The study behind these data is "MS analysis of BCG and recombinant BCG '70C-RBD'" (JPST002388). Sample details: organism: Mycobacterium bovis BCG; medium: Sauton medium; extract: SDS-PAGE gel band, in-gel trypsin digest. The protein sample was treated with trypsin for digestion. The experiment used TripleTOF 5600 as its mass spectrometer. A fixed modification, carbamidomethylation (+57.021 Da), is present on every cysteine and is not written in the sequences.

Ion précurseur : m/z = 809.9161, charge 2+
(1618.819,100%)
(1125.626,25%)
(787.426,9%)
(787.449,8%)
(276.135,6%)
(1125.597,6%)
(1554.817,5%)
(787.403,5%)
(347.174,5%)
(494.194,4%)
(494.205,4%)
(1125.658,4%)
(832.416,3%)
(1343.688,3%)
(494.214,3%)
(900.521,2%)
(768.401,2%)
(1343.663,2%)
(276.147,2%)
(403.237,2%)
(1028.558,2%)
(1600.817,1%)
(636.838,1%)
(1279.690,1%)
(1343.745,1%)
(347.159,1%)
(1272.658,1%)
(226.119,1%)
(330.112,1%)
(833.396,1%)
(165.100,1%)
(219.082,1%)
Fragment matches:
- 403.24: y3
- 787.43: y7
- 900.52: y8
- 1028.56: y9
- 1125.63: y10
- 1272.66: y11
- 636.84: y11++
- 1343.69: y12
- 276.14: b2
- 347.17: b3
- 494.21: b4
- 832.42: b7
- 1279.69: y12-CH4SO
- 768.40: b7-CH4SO
- 1618.82: parent
Putative peptide: FQAM(ox)PQLPSTVLDR
Estimated confidence: very high, 99%
Calculated mass: 1617.8185 Da | Error: -0.5 ppm | Matched intensity: 78% | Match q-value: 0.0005 | Stretches of unproven order: F1-Q2, P8-V11, L12-R14